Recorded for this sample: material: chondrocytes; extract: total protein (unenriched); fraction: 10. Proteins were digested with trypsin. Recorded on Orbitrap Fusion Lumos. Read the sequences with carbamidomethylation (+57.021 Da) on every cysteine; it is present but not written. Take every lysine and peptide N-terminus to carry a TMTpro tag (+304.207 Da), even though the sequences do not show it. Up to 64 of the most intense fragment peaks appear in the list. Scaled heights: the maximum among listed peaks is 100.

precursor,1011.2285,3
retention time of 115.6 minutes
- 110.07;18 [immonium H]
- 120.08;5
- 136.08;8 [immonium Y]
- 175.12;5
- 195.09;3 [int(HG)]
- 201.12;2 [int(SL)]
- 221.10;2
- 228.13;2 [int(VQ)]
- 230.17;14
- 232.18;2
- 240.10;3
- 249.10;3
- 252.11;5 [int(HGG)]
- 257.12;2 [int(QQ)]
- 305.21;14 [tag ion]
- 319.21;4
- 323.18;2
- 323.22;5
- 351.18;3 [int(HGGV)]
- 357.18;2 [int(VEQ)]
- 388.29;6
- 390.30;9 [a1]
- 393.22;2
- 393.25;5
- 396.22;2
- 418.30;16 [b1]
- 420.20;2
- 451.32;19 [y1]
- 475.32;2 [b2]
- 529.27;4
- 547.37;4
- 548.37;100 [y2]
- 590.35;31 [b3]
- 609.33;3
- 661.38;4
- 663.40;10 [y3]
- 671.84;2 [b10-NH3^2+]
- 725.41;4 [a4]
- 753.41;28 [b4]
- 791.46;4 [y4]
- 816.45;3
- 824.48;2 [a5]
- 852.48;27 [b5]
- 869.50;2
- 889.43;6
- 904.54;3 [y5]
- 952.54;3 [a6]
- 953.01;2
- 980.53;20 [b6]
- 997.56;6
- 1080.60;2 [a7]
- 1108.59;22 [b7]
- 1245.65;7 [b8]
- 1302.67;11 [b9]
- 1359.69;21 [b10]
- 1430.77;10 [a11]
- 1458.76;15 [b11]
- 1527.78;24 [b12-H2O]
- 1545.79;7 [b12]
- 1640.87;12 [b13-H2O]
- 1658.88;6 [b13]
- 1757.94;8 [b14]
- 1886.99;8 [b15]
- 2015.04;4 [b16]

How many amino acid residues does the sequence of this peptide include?
Number of residues: 22.

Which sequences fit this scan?
IGDYVQQHGGVSLVEQLLQDPK (99%)

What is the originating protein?
Histidine--tRNA ligase, cytoplasmic (Hars1, Q61035), residues 267 to 288.

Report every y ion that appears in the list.
y1, y2, y3, y4 and y5.

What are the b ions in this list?
b1, b2, b3, b4, b5, b6, b7, b8, b9, b10, b11, b12, b13, b14, b15 and b16.